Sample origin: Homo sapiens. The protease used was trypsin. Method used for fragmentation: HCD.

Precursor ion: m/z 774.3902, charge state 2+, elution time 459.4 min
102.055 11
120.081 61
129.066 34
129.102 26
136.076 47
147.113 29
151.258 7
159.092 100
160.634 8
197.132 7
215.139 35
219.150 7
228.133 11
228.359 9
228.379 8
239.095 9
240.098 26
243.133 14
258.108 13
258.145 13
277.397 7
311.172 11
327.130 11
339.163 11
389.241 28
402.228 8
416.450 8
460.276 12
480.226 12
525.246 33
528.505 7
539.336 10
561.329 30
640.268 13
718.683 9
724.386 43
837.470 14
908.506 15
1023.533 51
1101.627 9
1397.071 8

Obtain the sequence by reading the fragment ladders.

Charge 2+ and m/z 774.3902 put the neutral mass of the precursor at 1546.766 Da.

The y ions, taken from the C-terminus, build up from water plus a proton (19.018):
y1 147.113: +128.095 = K
y3 389.241: +242.128 = a mass that would fit E + L/I, or K + N
y4 460.276: +71.035 = A
y5 561.329: +101.053 = T
y6 724.386: +163.057 = Y
y7 837.470: +113.084 = L/I
y8 908.506: +71.036 = A
y9 1023.533: +115.027 = D
Taking the last y ion from MH+ leaves 524.24 = an open gap

The b series is read from the N-terminus and starts from a proton (1.007):
b 339.163: +338.156 = an open gap
b 525.246: +186.083 = W
b 640.268: +115.022 = D

Result: [gap 338.156]WDALYTA[gap 242.128]K, incomplete where a mass is shown. Mass does not tell L from I, so L stands for either.

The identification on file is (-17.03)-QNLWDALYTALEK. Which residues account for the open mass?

338.156 Da is (-17.03)-QNL, whose residues add up to 338.159.
242.128 Da is LE, whose residues add up to 242.127.
Total: 1546.767 Da calculated, 1546.766 Da from the precursor.

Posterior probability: 99%
Identified fragments: 147.113 is y1, 389.241 is y3, 460.276 is y4, 561.329 is y5, 724.386 is y6, 837.470 is y7, 908.506 is y8, 1023.533 is y9, 339.163 is b3, 525.246 is b4, 640.268 is b5, 129.102 is y1-H2O, 258.145 is y2-H2O, 311.172 is a3, 215.139 is int(LE-CO), 228.133 is int(NL), 243.133 is int(LE), 102.055 is immonium E, 136.076 is immonium Y, 159.092 is immonium W